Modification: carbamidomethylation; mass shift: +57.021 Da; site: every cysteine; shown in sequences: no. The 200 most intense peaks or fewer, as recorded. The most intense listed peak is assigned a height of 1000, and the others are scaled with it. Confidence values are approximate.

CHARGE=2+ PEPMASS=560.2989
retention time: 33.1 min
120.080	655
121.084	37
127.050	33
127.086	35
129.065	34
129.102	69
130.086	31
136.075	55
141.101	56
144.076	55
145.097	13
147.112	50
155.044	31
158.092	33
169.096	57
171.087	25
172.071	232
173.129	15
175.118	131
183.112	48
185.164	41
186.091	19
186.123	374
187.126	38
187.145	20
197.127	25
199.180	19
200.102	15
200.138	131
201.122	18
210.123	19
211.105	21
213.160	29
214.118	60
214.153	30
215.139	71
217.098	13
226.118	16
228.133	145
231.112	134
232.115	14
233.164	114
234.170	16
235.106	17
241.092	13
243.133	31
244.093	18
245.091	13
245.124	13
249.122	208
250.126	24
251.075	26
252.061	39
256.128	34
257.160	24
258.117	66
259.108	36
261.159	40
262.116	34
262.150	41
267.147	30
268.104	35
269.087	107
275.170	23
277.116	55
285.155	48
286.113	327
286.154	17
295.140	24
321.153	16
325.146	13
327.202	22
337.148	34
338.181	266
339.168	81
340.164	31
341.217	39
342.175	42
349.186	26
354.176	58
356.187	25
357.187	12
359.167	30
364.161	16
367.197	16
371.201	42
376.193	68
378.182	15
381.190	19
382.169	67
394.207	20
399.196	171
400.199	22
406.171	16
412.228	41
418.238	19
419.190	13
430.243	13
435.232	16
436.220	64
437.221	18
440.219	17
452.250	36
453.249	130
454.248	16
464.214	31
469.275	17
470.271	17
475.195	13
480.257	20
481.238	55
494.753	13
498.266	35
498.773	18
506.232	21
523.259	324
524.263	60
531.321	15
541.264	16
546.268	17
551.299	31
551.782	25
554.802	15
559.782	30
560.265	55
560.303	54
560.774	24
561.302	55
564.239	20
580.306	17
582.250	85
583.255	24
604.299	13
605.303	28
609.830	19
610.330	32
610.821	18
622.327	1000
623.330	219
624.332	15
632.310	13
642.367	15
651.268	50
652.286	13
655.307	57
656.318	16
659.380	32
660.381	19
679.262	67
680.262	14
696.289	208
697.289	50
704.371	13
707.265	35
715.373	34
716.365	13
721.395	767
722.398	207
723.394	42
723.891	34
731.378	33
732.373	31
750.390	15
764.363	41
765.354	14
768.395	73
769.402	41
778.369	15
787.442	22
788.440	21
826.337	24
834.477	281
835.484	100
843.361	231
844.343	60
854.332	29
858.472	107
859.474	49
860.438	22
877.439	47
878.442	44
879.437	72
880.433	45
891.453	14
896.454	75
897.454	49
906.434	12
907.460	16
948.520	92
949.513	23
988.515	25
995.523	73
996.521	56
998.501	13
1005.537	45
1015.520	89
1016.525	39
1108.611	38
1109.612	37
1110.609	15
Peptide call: NGNLVVFNSR 99%
Molecular formula: C48H78N16O15; Calculated monoisotopic mass: 1118.5833 Da; Precursor mass error: -0.0 ppm; Protein match: Uncharacterized protein EEED8.3 (EEED8.3, Q09294); Location: 172-181; Species: Caenorhabditis elegans; Residues the ladder does not order: none
Labelled peaks: y1 = 175.118; y2 = 262.150; y3 = 376.193; y4 = 523.259; y5 = 622.327; y6 = 721.395; y7 = 834.477; y8 = 948.520; y9 = 1005.537; b2 = 172.071; b3 = 286.113; b4 = 399.196; b5 = 498.266; y1-NH3 = 158.092; y2-NH3 = 245.124; y3-NH3 = 359.167; y4-NH3 = 506.232; y5-NH3 = 605.303; y6-NH3 = 704.371; y9-NH3 = 988.515; b2-NH3 = 155.044; b3-H2O = 268.104; b3-NH3 = 269.087; b4-H2O = 381.190; b4-NH3 = 382.169; b5-H2O = 480.257; b5-NH3 = 481.238; b6-NH3 = 580.306; a2 = 144.076; a3 = 258.117; a4 = 371.201; a5 = 470.271; parent-NH3(2+) = 551.782; LV-CO internal = 185.164; NL-CO internal = 200.138; LV internal = 213.160; NL internal = 228.133; FN internal = 262.116; GNL internal = 285.155; NLV internal = 327.202; imm. F = 120.080; imm. F+i = 121.084; b4+i = 400.199; y4+i = 524.263; y5+i = 623.330; y5+2i = 624.332; y6+i = 722.398; y7+i = 835.484

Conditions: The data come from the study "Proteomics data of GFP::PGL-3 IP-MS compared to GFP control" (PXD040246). The material is from Caenorhabditis elegans. Recorded for this sample: material: embryos; treatment: heat stress (26 °C); extract: GFP-Trap immunoprecipitation. Enzyme used for proteolysis: trypsin. Instrument used: Orbitrap Exploris 480. Fragmentation used: HCD.